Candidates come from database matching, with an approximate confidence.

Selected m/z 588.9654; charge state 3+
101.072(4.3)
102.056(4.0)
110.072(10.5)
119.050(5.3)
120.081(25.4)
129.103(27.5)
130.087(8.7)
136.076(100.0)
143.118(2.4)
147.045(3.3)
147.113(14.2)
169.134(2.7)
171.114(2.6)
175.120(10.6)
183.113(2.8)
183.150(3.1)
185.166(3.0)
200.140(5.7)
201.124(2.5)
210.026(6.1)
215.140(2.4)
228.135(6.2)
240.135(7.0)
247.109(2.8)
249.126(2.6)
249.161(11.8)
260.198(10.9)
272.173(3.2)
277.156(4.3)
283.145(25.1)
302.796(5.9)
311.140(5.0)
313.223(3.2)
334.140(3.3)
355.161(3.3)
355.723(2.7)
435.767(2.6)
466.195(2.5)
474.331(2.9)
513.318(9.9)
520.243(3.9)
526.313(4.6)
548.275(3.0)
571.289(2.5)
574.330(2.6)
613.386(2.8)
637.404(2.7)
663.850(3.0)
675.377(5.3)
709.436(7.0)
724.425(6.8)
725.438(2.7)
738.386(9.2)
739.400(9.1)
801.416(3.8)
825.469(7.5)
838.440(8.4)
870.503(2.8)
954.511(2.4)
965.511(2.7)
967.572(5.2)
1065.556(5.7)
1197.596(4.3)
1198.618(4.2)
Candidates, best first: {"YFEKDQETSYTIIK": 0.99}
Modified residues: none
Explained intensity: 56%
Backbone bonds with an ion: 10 of 13
Identified fragments: 147.113 [y1 +K], 260.198 [y2 +I], 474.331 [y4 +TI], 637.404 [y5 +Y], 724.425 [y6 +S], 825.469 [y7 +T], 954.511 [y8 +E], 1197.596 [y10 +DQ], 801.416 [y13^2+ +FEK], 311.140 [b2 +YF], 129.103 [y1-H2O], 130.087 [y1-NH3], 1065.556 [y9-NH3], 283.145 [a2], 215.140 [int(TI)], 520.243 [int(FEKD)], 101.072 [immonium Q], 102.056 [immonium E], 120.081 [immonium F], 136.076 [immonium Y]

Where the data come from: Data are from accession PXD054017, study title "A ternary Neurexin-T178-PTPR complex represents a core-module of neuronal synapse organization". Organisms in this study: Mus musculus and Rattus norvegicus. The protease used was trypsin. Fragment ions were generated by HCD.